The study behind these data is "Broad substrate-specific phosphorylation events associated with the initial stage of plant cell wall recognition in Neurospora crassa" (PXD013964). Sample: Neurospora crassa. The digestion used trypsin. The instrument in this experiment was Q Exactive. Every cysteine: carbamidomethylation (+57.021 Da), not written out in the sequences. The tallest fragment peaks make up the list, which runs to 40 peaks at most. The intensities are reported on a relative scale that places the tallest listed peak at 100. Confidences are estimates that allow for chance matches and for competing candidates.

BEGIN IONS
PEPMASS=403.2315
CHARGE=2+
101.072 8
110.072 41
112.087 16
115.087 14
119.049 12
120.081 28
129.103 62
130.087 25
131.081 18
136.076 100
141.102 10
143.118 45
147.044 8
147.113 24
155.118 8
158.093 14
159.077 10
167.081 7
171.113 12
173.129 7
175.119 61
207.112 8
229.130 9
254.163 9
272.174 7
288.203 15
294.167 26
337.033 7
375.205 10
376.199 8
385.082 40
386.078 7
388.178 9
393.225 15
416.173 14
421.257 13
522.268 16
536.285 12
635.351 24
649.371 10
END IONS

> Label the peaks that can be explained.
immonium R-17 (112.087), immonium F (120.081), a2 (143.118), y1-17 (158.093), b2 (171.113), y1 (175.119), y2-17 (229.130), y3-17 (376.199), y3 (393.225), y4 (522.268), y5 (635.351)

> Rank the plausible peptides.
AVLEFAR
Certainty: 0.98

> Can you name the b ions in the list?
b2.

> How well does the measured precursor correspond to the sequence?
Error in ppm: -1.2 (calculated m/z 403.2320).

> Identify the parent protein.
Glutamate pyruvate transaminase (ala, Q7RZ96), residues 328 to 334.

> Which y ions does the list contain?
y1, y3, y4 and y5.